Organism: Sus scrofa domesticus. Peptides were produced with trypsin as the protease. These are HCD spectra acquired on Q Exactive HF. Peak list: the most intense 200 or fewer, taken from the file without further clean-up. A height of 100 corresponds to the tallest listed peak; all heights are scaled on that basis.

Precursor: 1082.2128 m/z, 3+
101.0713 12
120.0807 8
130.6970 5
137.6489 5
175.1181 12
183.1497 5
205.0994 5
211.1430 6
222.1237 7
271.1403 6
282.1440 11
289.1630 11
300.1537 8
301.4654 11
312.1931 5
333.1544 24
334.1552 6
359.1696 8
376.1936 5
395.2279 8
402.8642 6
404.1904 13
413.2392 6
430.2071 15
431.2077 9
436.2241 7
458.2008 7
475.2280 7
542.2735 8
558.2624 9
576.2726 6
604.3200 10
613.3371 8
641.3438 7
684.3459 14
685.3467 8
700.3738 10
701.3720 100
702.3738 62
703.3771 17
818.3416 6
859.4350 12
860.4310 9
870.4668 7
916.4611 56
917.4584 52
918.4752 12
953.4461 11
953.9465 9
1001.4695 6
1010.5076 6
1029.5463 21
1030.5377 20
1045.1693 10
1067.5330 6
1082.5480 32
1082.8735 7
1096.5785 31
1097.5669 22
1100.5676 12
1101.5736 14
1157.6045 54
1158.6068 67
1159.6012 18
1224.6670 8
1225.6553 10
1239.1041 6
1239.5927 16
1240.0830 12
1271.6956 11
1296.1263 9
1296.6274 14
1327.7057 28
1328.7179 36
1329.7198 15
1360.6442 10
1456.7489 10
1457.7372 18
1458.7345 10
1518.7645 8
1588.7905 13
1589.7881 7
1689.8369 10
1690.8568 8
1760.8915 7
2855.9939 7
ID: LPTTLELGQC[+57.0215]IIHAENDDKPEGLSPNLNR (very likely, 90%)
Mods: carbamidomethylation on C10
Molecular formula: C138H226N40O48S
Matched intensity: 14%
Cleavages seen: 12 of 28
From protein: Alpha-fetoprotein (AFP, Q8MJ76)
Protein positions: 305-333
Measured neutral mass: 3243.617 Da
Interpreted peaks: 1096.5785 (y10); 175.1181 (y1); 101.0713 (Imm-Q); 953.4461 (y17++); 289.1630 (y2); 700.3738 (y6); 604.3200 (y11-NH3++); 953.9465 (y17++ 13C); 1224.6670 (y11); 613.3371 (y5); 395.2279 (b4-H2O); 870.4668 (y8); 413.2392 (b4); 1239.1041 (y22++); 211.1430 (b2); 1001.4695 (y18-NH3++); 183.1497 (a2); 312.1931 (b3)